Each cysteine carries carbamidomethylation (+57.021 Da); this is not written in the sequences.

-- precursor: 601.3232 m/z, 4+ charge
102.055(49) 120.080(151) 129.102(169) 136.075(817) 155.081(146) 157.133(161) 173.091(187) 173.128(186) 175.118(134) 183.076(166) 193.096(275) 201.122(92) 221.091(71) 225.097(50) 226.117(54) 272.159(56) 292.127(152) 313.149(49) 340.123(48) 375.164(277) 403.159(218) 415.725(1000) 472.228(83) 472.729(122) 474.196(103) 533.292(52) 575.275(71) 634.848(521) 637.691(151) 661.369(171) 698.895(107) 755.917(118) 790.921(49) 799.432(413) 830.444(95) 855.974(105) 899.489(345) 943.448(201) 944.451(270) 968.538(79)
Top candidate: EAGYAISLSNKPLLDVRPSSER (confident, 99%)
Modified residues: none
Chemical formula: C104H172N30O35
Monoisotopic mass: 2401.2601 Da
Error: +1.5 ppm
Matched intensity: 75%
Cleavages seen: 11 of 21
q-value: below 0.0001
Precursor neutral mass: 2401.264 Da
Order taken from the database: E1-Y4, P12-D15, V16-R17, P18-E21
Matched peaks: 102.055: a1 | 136.075: imm Y | 173.091: a2 | 173.128: internal-IS-28 | 175.118: y1 | 183.076: b2-18 | 193.096: internal-GY-28 | 201.122: internal-IS | 221.091: internal-GY | 272.159: internal-AIS | 292.127: internal-AGY | 403.159: b4-18 | 415.725: y7(2+) | 474.196: b5-18 | 533.292: y14(3+) | 575.275: y5 | 634.848: y11(2+) | 637.691: y17(3+) | 661.369: y18(3+) | 698.895: y12(2+) | 755.917: y13(2+) | 790.921: y14-17(2+) | 799.432: y14(2+) | 830.444: y7 | 855.974: y15(2+) | 899.489: y16(2+)

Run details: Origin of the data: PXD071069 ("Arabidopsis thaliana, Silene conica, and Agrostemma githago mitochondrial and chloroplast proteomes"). Percoll-gradient chloroplasts from rosette leaves; lysis with PreOmics iST buffer, S-trap trypsin digestion; nanoLC (EASY-nLC 1200, Aurora 25 cm C18, 160 min gradient) on Q Exactive HF, positive ESI, data-dependent top-12 MS/MS; label-free quantification. The sample was digested using trypsin. Fragmentation was carried out by HCD, with Q Exactive HF as the instrument.